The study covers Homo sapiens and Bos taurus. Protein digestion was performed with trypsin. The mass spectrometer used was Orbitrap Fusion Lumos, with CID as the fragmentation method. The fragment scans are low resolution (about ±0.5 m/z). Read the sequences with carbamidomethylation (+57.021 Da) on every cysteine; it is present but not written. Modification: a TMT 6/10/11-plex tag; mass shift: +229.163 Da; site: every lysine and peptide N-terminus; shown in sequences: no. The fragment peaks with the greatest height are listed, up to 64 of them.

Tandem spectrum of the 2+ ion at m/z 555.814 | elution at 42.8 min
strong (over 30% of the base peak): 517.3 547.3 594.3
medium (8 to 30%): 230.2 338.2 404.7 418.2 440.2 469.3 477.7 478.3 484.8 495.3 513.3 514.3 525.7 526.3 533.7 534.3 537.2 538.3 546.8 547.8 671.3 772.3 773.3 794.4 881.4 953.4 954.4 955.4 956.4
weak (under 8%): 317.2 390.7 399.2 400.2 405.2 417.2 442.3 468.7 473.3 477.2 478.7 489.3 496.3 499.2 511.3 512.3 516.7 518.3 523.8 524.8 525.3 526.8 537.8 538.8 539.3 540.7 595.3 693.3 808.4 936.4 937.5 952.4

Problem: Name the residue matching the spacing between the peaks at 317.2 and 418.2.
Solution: The observed gap, 101.0, agrees with the residue mass of threonine (T), 101.0.

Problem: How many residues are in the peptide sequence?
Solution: 9 residues long.

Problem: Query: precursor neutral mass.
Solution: The m/z less the proton mass (1.00728), all multiplied by 2, is 1109.613 Da.

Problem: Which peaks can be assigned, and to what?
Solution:
440.2,y4
594.3,y6 +PG
693.3,y7 +V
794.4,y8 +T
317.2,b1 +S
418.2,b2 +T
517.3,b3 +V
671.3,b5 +PG
808.4,b6 +H
936.4,b8 +AG
400.2,b2-H2O
499.2,b3-H2O
489.3,a3
547.3,precursor-H2O++
518.3,b3 isotope
595.3,y6 isotope

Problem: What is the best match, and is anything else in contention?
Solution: STVPGHAGR
Confidence in the match: near certain

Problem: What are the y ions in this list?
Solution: y4, y6, y7 and y8.

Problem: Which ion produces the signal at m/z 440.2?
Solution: m/z 440.2 is y4: the last 4 residues (HAGR), charge 1+.